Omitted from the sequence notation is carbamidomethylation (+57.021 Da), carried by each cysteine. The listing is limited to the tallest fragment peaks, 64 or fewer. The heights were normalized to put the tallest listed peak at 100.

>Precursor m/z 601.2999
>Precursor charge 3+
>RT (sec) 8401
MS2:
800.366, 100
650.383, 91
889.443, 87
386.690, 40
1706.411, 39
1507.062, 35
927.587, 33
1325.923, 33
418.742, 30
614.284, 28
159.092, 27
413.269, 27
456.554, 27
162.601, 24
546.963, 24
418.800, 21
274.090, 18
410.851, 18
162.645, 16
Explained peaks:
889.443 y7
614.284 b5
800.366 b6 +W
159.092 Imm-W
Top hit: DIRDNWLDNIDWVK (confidence 0.60)

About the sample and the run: Material from Carassius carassius was analysed. The sample: material: brain; extract: phosphopeptides (TiO2 enrichment). The enzyme used for digestion was trypsin. MS/MS acquired on Q Exactive.